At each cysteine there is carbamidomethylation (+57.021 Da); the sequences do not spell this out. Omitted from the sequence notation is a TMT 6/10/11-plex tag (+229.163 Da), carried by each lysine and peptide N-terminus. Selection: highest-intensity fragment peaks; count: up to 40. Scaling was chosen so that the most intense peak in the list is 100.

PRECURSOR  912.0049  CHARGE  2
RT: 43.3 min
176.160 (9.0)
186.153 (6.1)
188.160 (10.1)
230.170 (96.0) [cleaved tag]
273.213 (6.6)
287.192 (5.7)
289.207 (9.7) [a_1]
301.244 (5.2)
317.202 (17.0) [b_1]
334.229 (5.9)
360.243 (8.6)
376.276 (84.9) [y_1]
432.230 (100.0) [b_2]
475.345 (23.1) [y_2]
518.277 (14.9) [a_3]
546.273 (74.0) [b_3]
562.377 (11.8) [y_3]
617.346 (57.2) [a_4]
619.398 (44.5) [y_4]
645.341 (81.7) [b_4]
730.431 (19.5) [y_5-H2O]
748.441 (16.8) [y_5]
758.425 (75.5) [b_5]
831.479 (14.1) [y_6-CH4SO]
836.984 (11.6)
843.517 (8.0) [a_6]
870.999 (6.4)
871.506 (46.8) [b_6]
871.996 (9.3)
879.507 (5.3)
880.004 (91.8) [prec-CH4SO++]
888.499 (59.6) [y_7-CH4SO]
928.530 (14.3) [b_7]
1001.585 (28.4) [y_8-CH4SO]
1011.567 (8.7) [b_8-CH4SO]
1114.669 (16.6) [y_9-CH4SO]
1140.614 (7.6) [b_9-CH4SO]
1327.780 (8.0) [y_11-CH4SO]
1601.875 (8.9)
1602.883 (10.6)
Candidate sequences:
1. SDNVLLGM(+15.99)EGSVK (almost certain)
Modified residues: oxidation on M8; Theoretical neutral mass: 1821.9912 Da; Matched intensity: 90%; Species: Mus musculus; Neutral mass: 1821.995 Da

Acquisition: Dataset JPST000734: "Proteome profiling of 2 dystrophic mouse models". Organism of origin: Mus musculus. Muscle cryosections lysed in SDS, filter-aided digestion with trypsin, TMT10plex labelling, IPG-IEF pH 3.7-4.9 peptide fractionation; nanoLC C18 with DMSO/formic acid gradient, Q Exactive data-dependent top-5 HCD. Experimental condition: strain: C57BL/6 background; material: tibialis anterior muscle; health: mixed: healthy and Duchenne muscular dystrophy models; time: 16 weeks of age; multiplexed genotypes: wild type, mdx, mdx52 (3 mice each); fraction: IEF fraction 35. The digestion used trypsin. Acquisition: HCD on Q Exactive.